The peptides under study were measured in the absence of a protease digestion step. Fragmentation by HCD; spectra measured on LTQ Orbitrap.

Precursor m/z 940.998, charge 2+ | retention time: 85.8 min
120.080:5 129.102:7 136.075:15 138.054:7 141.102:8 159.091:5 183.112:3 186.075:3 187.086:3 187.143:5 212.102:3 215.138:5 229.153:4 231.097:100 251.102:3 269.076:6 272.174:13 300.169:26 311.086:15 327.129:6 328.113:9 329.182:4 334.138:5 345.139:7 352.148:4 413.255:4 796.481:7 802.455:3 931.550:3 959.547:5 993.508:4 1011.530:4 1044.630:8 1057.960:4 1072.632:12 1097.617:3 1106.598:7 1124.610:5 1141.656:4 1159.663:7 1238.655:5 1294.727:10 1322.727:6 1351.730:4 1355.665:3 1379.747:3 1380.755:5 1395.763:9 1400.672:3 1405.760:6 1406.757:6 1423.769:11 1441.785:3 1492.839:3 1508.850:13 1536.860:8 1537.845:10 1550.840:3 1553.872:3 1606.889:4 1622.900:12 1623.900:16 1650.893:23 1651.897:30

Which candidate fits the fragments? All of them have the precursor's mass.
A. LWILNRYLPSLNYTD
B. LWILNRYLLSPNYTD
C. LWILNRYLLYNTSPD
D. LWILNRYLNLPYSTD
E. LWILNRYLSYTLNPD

Choose E, LWILNRYLSYTLNPD. The number of matched b and y ions is 6 for A, 6 for B, 8 for C, 6 for D and 13 for E.

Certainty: confident
Peaks accounted for: 231.097 is y2; 1651.897 is b13 M+1; 300.169 is b2; 1650.893 is b13; 1623.900 is a13 M+1; 136.075 is Y immonium; 272.174 is a2; 1622.900 is a13; 1072.632 is b8; 1423.769 is b11; 1294.727 is a10; 328.113 is y3-NH3; 1044.630 is a8; 1536.860 is b12; 1159.663 is b9; 345.139 is y3; 796.481 is b6; 1406.757 is b11-NH3; 1322.727 is b10; 1405.760 is b11-H2O; 327.129 is y3-H2O; 159.091 is W immonium; 187.143 is internal TL-CO; 959.547 is b7; 215.138 is internal TL; 334.138 is internal SYT-H2O; 413.255 is b3; 1141.656 is b9-H2O; 329.182 is internal TLN; 352.148 is internal SYT; 212.102 is internal NP; 1355.665 is y11; 931.550 is a7; 251.102 is internal SY